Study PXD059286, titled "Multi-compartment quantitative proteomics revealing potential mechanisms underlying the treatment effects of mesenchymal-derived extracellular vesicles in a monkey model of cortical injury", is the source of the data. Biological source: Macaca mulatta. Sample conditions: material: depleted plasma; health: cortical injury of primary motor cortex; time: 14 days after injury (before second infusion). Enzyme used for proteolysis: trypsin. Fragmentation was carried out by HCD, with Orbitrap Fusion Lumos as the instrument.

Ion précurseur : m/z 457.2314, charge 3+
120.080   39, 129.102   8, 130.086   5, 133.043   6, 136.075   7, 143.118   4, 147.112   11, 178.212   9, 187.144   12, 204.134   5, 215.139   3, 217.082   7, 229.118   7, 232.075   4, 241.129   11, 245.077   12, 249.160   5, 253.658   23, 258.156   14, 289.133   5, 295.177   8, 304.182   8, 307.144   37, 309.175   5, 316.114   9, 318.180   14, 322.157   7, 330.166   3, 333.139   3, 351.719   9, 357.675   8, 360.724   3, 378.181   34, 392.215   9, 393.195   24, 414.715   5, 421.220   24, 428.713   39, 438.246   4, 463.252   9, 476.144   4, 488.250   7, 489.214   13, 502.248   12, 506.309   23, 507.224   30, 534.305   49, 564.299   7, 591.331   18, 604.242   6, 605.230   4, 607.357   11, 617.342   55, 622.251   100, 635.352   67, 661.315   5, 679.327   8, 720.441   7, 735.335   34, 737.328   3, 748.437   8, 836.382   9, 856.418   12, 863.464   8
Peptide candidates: {"TRYITLDEAC(+57.02)K": "confident, 99%"}
Mods: carbamidomethylation on C10
Molecular formula: C58H96N16O20S
Calculated monoisotopic mass: 1368.6708 Da
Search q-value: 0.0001
Neutral mass: 1368.672 Da
Assigned peaks:
  622.251 y5
  635.352 b5
  617.342 b5-H2O
  534.305 b4
  307.144 y2
  378.181 y3
  735.335 y6
  507.224 y4
  421.220 b3
  506.309 a4
  258.156 b2
  318.180 b5²⁺
  489.214 y4-H2O
  187.144 internal IT-CO
  245.077 internal DE
  607.357 a5
  147.112 y1
  241.129 b2-NH3
  836.382 y7
  316.114 internal DEA
  129.102 y1-H2O
  748.437 b6
  863.464 b7
  217.082 internal DE-CO
  229.118 internal LD
  136.075 immonium Y
  720.441 a6
  604.242 y5-H2O
  133.043 immonium C(cam)
  130.086 y1-NH3
  289.133 y2-H2O
  309.175 b5-H2O²⁺
  232.075 internal AC(+57.02)
  476.144 internal DEAC(+57.02)
  605.230 y5-NH3
  330.166 internal TLD
  215.139 internal IT
Apparently also in the isolation window: HRHPDAAAFFDTASTGK, charge 4, m/z 457.97; its peaks: y2 204.134, y4 392.215, y5 463.252, y6 564.299, y7 679.327, b8 856.418